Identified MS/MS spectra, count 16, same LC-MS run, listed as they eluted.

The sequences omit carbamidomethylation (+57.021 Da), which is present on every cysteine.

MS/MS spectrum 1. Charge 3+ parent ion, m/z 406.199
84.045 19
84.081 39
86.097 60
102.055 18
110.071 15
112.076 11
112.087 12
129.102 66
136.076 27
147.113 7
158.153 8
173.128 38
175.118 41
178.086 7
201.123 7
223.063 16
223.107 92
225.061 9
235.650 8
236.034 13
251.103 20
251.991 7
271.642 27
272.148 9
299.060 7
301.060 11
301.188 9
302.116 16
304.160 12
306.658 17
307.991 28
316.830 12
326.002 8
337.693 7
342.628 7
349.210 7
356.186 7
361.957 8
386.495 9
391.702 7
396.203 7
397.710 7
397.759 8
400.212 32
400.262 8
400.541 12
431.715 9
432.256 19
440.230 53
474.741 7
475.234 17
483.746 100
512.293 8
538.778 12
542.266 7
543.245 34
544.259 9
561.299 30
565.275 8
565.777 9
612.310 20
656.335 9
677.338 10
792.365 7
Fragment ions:
175.118 → y1+
304.160 → y2+
356.186 → y5++
391.702 → y6++
440.230 → y7++
483.746 → y8++
565.275 → y9++
251.103 → b2+
431.715 → y7-NH3++
474.741 → y8-H2O++
475.234 → y8-NH3++
223.107 → a2+
84.045 → Imm-E-H2O
102.055 → Imm-E
110.071 → Imm-H
112.087 → Imm-R-NH3
136.076 → Imm-Y
565.777 → y9++ iso1
Proposed sequence: SYSPAHNRER (secure)
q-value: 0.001

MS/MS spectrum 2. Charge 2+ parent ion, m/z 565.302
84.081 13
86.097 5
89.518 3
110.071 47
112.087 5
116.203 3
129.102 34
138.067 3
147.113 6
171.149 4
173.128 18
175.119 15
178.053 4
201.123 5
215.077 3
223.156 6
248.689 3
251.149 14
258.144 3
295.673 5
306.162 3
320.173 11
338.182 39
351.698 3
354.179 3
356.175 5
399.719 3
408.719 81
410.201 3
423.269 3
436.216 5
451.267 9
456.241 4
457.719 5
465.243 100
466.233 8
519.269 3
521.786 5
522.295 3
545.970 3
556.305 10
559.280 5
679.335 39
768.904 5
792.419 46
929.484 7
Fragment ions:
175.119 → y1+
436.216 → y4+
679.335 → y6+
792.419 → y7+
929.484 → y8+
465.243 → y8++
521.786 → y9++
201.123 → b2+
338.182 → b3+
451.267 → b4+
456.241 → y8-H2O++
320.173 → b3-H2O+
173.128 → a2+
423.269 → a4+
223.156 → int. LH-CO
251.149 → int. LH
84.081 → Imm-K-NH3
86.097 → Imm-L/I
110.071 → Imm-H
112.087 → Imm-R-NH3
Proposed sequence: SLHLDKSSSR (secure)
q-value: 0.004

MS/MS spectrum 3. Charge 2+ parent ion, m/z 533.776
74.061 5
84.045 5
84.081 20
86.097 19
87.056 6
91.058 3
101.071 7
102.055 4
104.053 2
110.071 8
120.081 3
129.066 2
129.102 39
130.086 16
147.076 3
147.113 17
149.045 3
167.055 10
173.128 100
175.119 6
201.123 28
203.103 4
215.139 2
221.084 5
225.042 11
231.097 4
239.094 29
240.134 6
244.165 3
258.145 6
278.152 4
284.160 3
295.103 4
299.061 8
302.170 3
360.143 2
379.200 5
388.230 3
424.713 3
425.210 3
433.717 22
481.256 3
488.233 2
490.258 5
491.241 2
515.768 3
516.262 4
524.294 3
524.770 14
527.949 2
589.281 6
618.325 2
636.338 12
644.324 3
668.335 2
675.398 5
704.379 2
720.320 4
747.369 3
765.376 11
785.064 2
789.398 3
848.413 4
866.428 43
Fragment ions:
147.113 → y1+
278.152 → y2+
379.200 → y3+
636.338 → y5+
765.376 → y6+
866.428 → y7+
433.717 → y7++
490.258 → y8++
201.123 → b2+
302.170 → b3+
789.398 → b7+
129.102 → y1-H2O+
130.086 → y1-NH3+
618.325 → y5-H2O+
747.369 → y6-H2O+
848.413 → y7-H2O+
424.713 → y7-H2O++
481.256 → y8-H2O++
284.160 → b3-H2O+
173.128 → a2+
524.770 → parent-H2O++
203.103 → int. TE-CO
215.139 → int. LT
231.097 → int. TE
240.134 → int. EK-H2O
258.145 → int. EK
488.233 → int. TEEK
74.061 → Imm-T
84.045 → Imm-E-H2O
84.081 → Imm-K-NH3
86.097 → Imm-L/I
102.055 → Imm-E
104.053 → Imm-M
Proposed sequence: SLTEEKTMK (secure)
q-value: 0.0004

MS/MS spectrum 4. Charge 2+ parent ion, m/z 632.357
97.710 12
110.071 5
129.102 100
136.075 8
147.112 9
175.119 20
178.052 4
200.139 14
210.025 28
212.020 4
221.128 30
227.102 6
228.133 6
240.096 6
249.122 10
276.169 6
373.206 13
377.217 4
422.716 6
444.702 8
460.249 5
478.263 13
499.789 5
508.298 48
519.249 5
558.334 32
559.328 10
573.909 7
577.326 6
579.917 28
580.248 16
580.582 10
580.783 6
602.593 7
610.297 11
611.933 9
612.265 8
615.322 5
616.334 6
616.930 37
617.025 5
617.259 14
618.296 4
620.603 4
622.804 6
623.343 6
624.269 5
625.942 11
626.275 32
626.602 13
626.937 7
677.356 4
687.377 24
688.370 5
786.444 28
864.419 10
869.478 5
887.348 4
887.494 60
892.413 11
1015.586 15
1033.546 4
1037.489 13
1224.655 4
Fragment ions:
175.119 → y1+
558.334 → y5+
687.377 → y6+
786.444 → y7+
887.494 → y8+
1015.586 → y9+
508.298 → y9++
249.122 → b2+
377.217 → b3+
478.263 → b4+
577.326 → b5+
869.478 → y8-H2O+
460.249 → b4-H2O+
688.370 → b6-H2O+
221.128 → a2+
623.343 → parent-H2O++
Proposed sequence: TFKTVEPTGKR (secure)
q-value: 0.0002

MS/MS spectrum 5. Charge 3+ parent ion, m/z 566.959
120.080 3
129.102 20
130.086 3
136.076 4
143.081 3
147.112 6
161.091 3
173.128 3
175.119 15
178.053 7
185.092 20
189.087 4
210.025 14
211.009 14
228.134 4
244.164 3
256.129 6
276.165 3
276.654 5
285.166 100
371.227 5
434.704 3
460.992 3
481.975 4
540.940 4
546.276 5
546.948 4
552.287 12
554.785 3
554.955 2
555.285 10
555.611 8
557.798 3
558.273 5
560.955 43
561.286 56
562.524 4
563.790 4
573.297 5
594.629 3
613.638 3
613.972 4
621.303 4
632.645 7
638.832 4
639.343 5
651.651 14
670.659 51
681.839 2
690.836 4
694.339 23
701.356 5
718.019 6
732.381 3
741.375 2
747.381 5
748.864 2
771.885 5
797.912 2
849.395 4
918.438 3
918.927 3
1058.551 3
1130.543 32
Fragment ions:
175.119 → y1+
276.165 → y2+
285.166 → y4++
563.790 → y9++
621.303 → y10++
189.087 → b2+
573.297 → b5+
701.356 → b6+
1130.543 → b10+
276.654 → y4-NH3++
434.704 → y7-NH3++
554.785 → y9-H2O++
690.836 → y11-NH3++
747.381 → y12-NH3++
797.912 → y13-NH3++
555.285 → b5-H2O+
161.091 → a2+
560.955 → parent-H2O+++
561.286 → parent-NH3+++
228.134 → int. IN
Proposed sequence: STLRDQINSDHRTR (secure)
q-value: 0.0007

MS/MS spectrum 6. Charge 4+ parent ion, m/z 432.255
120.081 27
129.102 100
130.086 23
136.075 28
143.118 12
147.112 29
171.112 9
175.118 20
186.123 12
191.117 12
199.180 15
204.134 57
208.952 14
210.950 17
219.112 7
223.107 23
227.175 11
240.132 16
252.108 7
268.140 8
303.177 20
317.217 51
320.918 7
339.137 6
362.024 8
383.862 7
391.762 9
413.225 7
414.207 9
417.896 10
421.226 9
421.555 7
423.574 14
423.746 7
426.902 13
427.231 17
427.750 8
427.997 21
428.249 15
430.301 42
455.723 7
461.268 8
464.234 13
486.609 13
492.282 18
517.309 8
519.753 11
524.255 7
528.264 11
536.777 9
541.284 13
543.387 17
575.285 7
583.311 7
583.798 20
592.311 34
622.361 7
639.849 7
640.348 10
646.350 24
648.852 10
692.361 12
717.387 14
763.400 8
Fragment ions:
147.112 → y1+
204.134 → y2+
317.217 → y3+
430.301 → y4+
543.387 → y5+
413.225 → b3+
541.284 → b4+
464.234 → b7++
528.264 → b8++
592.311 → b9++
648.852 → b10++
129.102 → y1-H2O+
130.086 → y1-NH3+
186.123 → y2-H2O+
391.762 → y7-NH3++
268.140 → b2-NH3+
524.255 → b4-NH3+
455.723 → b7-NH3++
519.753 → b8-NH3++
583.311 → b9-H2O++
583.798 → b9-NH3++
639.849 → b10-H2O++
427.750 → parent-H2O++++
427.997 → parent-NH3++++
143.118 → int. LG-CO
171.112 → int. LG
199.180 → int. II-CO
227.175 → int. II
428.249 → parent-NH3++++ iso1
640.348 → b10-H2O++ iso1
Proposed sequence: QRQQKEEQKIILGK (secure)
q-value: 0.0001

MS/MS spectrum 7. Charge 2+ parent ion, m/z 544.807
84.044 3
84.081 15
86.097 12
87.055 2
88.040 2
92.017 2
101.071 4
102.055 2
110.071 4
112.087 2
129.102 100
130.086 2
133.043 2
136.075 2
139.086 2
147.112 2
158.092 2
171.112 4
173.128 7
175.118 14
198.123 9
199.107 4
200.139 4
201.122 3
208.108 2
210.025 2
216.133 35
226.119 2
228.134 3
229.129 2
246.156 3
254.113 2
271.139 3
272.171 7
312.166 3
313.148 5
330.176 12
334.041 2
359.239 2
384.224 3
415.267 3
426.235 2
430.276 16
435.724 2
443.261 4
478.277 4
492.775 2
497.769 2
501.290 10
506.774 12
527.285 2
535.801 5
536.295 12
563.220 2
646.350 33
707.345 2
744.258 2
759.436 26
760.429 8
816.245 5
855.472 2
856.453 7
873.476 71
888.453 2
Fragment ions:
175.118 → y1+
246.156 → y2+
359.239 → y3+
430.276 → y4+
646.350 → y6+
759.436 → y7+
873.476 → y8+
501.290 → y9++
216.133 → b2+
330.176 → b3+
443.261 → b4+
158.092 → y1-NH3+
229.129 → y2-NH3+
855.472 → y8-H2O+
856.453 → y8-NH3+
492.775 → y9-NH3++
198.123 → b2-H2O+
199.107 → b2-NH3+
312.166 → b3-H2O+
313.148 → b3-NH3+
426.235 → b4-NH3+
527.285 → b5-NH3+
415.267 → a4+
535.801 → parent-H2O++
536.295 → parent-NH3++
200.139 → int. NL-CO
228.134 → int. NL
84.081 → Imm-K-NH3
86.097 → Imm-L/I
87.055 → Imm-N
88.040 → Imm-D
112.087 → Imm-R-NH3
Proposed sequence: SKNLTDAIAR (secure)
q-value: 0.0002

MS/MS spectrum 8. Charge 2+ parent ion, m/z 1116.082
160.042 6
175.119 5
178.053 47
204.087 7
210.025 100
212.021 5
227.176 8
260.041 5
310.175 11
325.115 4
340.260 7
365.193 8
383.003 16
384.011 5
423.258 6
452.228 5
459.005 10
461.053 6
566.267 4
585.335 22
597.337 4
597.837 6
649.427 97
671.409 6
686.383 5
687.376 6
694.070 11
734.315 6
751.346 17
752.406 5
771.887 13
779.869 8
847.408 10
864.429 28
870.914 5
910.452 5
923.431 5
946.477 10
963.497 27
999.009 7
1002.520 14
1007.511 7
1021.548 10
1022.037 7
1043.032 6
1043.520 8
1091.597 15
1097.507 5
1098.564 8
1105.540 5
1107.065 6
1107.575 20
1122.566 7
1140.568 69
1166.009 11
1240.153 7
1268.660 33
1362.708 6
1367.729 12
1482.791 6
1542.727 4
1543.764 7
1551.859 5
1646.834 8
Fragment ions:
585.335 → y6+
686.383 → y7+
946.477 → y9+
1043.520 → y10+
1140.568 → y11+
1268.660 → y12+
1367.729 → y13+
1551.859 → y15+
1002.520 → y19++
365.193 → b3+
452.228 → b4+
566.267 → b5+
751.346 → b7+
864.429 → b8+
963.497 → b9+
1091.597 → b10+
1646.834 → b15+
1007.511 → b19++
1043.032 → b20++
1122.566 → y11-H2O+
734.315 → b7-NH3+
847.408 → b8-NH3+
999.009 → b19-NH3++
1107.065 → parent-H2O++
1107.575 → parent-NH3++
Proposed sequence: INHSNNAIVKPPEMTPQAAAK (secure)
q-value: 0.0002

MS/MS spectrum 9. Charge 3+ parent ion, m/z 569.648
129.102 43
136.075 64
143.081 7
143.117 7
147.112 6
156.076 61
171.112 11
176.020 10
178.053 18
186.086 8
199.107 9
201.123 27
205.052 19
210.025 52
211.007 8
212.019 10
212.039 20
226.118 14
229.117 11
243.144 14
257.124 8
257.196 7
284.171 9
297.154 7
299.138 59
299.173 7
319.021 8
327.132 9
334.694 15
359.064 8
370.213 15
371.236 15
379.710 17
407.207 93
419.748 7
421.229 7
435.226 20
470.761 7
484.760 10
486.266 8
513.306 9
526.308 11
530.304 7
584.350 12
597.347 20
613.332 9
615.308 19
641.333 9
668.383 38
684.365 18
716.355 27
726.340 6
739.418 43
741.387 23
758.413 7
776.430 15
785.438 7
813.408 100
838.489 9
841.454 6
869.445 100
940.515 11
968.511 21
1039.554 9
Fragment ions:
156.076 → y1+
284.171 → y2+
526.308 → y4+
597.347 → y5+
299.173 → y5++
668.383 → y6+
334.694 → y6++
739.418 → y7+
370.213 → y7++
838.489 → y8+
419.748 → y8++
229.117 → b2+
613.332 → b5+
684.365 → b6+
741.387 → b7+
869.445 → b8+
435.226 → b8++
968.511 → b9+
484.760 → b9++
1039.554 → b10+
776.430 → b15++
201.123 → a2+
841.454 → a8+
940.515 → a9+
257.124 → int. AGQ
Proposed sequence: DLDRIAGQVAAANKKH (secure)
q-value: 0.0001
Looks chimeric with: YYPTEDVPR, 2+, precursor 570.27. Ions: b2+ 327.132, y4+ 486.266, y5+ 615.308, y6+ 716.355, y7+ 813.408

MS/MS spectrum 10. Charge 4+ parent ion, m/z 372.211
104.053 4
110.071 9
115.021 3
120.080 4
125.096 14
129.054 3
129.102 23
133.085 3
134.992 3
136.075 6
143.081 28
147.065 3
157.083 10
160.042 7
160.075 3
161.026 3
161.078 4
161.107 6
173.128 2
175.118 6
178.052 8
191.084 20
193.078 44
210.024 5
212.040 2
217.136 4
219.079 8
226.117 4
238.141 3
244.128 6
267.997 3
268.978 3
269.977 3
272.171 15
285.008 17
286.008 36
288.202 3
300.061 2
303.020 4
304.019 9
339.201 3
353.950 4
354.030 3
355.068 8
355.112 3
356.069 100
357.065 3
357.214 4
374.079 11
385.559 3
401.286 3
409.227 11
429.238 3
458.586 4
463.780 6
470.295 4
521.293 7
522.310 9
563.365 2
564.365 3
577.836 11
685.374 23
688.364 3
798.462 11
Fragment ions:
175.118 → y1+
272.171 → y2+
409.227 → y3+
522.310 → y4+
685.374 → y5+
798.462 → y6+
463.780 → y7++
521.293 → y8++
577.836 → y9++
385.559 → y9+++
429.238 → y10+++
688.364 → b6+
173.128 → a2+
357.214 → int. LDK
470.295 → int. LDKI
104.053 → Imm-M
110.071 → Imm-H
136.075 → Imm-Y
Proposed sequence: ISMLDKIYIHPR (secure)
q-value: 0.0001

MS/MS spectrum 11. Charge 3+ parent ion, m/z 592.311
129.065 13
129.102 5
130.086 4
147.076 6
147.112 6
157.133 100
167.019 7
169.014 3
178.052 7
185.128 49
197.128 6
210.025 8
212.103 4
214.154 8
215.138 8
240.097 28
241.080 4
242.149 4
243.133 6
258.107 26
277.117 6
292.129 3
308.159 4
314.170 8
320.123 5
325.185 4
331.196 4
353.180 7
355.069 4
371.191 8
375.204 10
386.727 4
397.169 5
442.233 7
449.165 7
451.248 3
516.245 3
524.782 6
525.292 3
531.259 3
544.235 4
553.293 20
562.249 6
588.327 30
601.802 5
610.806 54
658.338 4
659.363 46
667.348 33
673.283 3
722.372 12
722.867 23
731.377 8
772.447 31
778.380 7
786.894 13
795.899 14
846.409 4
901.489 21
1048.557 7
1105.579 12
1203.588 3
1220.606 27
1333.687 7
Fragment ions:
147.112 → y1+
1048.557 → y9+
524.782 → y9++
1105.579 → y10+
553.293 → y10++
1220.606 → y11+
610.806 → y11++
1333.687 → y12+
667.348 → y12++
130.086 → y1-NH3+
1203.588 → y11-NH3+
601.802 → y11-H2O++
658.338 → y12-H2O++
516.245 → b10-NH3++
Proposed sequence: DGIRLDGSSFHQTTLK (probable)
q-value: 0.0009

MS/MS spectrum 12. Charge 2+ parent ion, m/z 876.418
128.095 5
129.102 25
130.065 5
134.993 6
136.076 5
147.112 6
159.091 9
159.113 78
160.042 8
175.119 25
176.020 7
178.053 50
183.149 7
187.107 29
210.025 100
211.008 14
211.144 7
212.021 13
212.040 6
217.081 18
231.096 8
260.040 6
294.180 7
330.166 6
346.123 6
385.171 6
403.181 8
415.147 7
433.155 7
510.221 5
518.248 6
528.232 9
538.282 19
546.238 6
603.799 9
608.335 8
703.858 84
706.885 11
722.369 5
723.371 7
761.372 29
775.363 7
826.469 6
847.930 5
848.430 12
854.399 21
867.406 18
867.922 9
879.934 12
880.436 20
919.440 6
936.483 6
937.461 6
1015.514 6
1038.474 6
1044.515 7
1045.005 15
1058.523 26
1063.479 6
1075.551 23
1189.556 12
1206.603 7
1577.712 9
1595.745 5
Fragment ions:
175.119 → y1+
1075.551 → y8+
538.282 → y8++
1206.603 → y9+
603.799 → y9++
703.858 → y11++
761.372 → y12++
231.096 → b2+
346.123 → b3+
433.155 → b4+
546.238 → b5+
1577.712 → b13+
1058.523 → y8-NH3+
1189.556 → y9-NH3+
415.147 → b4-H2O+
528.232 → b5-H2O+
518.248 → a5+
867.406 → parent-H2O++
Proposed sequence: TEDSLMPEEEFLRR (probable)
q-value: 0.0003

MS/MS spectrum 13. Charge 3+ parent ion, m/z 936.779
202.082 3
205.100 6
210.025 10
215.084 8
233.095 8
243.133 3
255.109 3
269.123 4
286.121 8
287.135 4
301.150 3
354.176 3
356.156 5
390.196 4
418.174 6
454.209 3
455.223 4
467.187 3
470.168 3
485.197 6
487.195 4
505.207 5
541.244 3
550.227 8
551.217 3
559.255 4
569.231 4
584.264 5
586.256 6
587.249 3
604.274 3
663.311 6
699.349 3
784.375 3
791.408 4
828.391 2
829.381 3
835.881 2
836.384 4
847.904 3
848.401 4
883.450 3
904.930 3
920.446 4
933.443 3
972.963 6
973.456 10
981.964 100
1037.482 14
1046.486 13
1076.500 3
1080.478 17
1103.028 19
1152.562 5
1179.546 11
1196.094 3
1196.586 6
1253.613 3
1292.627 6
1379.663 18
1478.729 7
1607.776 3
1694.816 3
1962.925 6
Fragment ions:
390.196 → y3+
550.227 → y4+
663.311 → y5+
791.408 → y6+
920.446 → y7+
1080.478 → y8+
1179.546 → y9+
1292.627 → y10+
1379.663 → y11+
1478.729 → y12+
1607.776 → y13+
1694.816 → y14+
847.904 → y14++
904.930 → y15++
933.443 → y16++
1962.925 → y17+
981.964 → y17++
1046.486 → y18++
1103.028 → y19++
1152.562 → y20++
233.095 → b2+
418.174 → b4+
505.207 → b5+
604.274 → b6+
972.963 → y17-H2O++
973.456 → y17-NH3++
1037.482 → y18-H2O++
215.084 → b2-H2O+
286.121 → b3-H2O+
487.195 → b5-H2O+
587.249 → b6-NH3+
699.349 → b7-H2O+
828.391 → b8-H2O+
829.381 → b8-NH3+
205.100 → a2+
202.082 → int. NS
243.133 → int. LE
269.123 → int. PGN
287.135 → int. TAN
301.150 → int. NSV
356.156 → int. PGNS
485.197 → int. PGNSE
584.264 → int. PGNSEV
848.401 → y14++ iso1
Proposed sequence: MTANSVLEPGNSEVSLVCEKLCNEK (secure)
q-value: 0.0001

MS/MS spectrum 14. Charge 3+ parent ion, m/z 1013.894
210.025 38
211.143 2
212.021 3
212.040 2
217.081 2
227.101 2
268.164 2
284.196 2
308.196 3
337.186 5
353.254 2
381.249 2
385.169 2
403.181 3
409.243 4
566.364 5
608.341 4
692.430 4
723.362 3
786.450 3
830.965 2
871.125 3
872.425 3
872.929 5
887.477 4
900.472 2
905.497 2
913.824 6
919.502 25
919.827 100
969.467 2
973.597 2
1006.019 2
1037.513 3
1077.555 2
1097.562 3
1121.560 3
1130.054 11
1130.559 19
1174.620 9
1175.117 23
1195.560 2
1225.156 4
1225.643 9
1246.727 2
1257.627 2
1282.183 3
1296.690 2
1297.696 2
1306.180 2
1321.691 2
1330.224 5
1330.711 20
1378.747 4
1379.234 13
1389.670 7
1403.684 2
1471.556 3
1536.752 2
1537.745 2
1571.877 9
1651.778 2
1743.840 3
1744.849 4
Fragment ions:
969.467 → y8+
1097.562 → y9+
1225.643 → y10+
1296.690 → y11+
1174.620 → y20++
1225.156 → y21++
1330.224 → y23++
1378.747 → y24++
284.196 → b3+
381.249 → b4+
692.430 → b7+
1321.691 → y23-NH3++
353.254 → a4+
1175.117 → y20++ iso1
1297.696 → y11+ iso1
Proposed sequence: LGLPPLTPEQQEALQKAKKYAMEQSIK (probable)
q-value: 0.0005

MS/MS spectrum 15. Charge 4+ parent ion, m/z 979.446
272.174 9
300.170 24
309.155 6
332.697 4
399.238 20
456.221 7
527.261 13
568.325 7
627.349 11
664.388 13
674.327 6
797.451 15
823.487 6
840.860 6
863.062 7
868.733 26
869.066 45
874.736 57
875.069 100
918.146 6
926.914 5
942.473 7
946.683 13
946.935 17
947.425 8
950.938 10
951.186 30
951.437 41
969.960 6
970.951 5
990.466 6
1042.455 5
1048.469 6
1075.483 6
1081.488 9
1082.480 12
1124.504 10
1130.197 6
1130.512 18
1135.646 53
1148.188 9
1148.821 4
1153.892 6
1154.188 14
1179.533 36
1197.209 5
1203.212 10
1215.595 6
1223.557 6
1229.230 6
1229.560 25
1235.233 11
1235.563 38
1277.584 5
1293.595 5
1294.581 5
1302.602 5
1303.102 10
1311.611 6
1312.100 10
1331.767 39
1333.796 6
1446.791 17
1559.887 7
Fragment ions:
664.388 → y5+
332.697 → y5++
942.473 → y7+
1277.584 → y10+
969.960 → y16++
1311.611 → y22++
874.736 → y22+++
1130.197 → y28+++
1235.233 → y31+++
950.938 → y32++++
309.155 → b4+
456.221 → b5+
527.261 → b6+
674.327 → b7+
1293.595 → b12+
1302.602 → y22-H2O++
1303.102 → y22-NH3++
875.069 → y22+++ iso1
951.186 → y32++++ iso1
951.437 → y32++++ iso2
1235.563 → y31+++ iso1
Proposed sequence: GGPPFAFVEFEDPRDAEDAVYGRDGYDYDGYRLR (probable)
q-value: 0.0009

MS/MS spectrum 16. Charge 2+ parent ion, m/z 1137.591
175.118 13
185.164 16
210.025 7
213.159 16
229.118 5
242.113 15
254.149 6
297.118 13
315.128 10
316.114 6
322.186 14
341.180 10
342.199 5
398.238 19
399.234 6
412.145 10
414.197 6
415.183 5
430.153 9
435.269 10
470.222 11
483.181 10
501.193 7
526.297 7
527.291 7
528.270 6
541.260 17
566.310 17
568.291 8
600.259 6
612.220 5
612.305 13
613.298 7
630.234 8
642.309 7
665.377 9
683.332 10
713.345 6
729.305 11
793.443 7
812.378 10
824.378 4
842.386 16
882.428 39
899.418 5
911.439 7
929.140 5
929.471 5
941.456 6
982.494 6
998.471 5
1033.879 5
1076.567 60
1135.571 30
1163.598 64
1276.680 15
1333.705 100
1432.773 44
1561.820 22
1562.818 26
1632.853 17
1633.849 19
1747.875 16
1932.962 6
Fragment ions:
175.118 → y1+
322.186 → y2+
435.269 → y3+
566.310 → y4+
665.377 → y5+
793.443 → y6+
1076.567 → y8+
1163.598 → y9+
1276.680 → y10+
1333.705 → y11+
1432.773 → y12+
1561.820 → y13+
1632.853 → y14+
1747.875 → y15+
1932.962 → y17+
213.159 → b2+
342.199 → b3+
642.309 → b6+
713.345 → b7+
842.386 → b8+
941.456 → b9+
998.471 → b10+
929.471 → y16-H2O++
824.378 → b8-H2O+
185.164 → a2+
229.118 → int. VE
297.118 → int. EGQ-H2O
315.128 → int. EGQ
316.114 → int. DAE
414.197 → int. VEGQ
415.183 → int. DAEV
430.153 → int. EGQD
1562.818 → y13+ iso1
1633.849 → y14+ iso1
Proposed sequence: IVEGQDAEVGLSPWQVMLFR (probable)
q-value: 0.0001

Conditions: The study's record names Homo sapiens and Mus musculus. The protein sample was treated with trypsin for digestion. The instrument in this experiment was Q Exactive.